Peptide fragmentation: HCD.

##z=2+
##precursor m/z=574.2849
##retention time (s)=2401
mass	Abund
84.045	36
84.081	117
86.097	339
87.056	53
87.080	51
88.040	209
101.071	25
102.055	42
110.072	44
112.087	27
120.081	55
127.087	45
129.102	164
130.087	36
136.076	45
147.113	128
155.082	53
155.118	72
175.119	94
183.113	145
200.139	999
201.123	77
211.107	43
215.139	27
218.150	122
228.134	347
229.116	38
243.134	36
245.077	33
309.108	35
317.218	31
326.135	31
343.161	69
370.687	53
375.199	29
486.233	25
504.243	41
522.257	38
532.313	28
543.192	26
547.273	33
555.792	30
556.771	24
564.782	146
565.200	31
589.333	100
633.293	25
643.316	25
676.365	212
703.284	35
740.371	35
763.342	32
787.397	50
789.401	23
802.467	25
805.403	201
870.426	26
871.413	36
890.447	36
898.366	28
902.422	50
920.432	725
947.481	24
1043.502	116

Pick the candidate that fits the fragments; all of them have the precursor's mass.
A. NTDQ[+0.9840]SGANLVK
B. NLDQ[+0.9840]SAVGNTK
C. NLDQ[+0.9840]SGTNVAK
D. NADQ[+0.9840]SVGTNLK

Result: C, NLDQ[+0.9840]SGTNVAK. Counting the matched b and y ions gives 1 for A, 7 for B, 10 for C and 2 for D.

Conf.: 0.99
Peak annotations:
Imm-K-17	84.081
Imm-L/I	86.097
a1	87.056
Imm-D	88.040
y1-18	129.102
y1-17	130.087
y1	147.113
a2	200.139
y2-17	201.123
b2-17	211.107
y2	218.150
b2	228.134
internal DQ[+0.9840]	245.077
y3	317.218
b3-17	326.135
b3	343.161
y5	532.313
y6	589.333
y7	676.365
y8-18	787.397
y8	805.403
y9-18	902.422
y9	920.432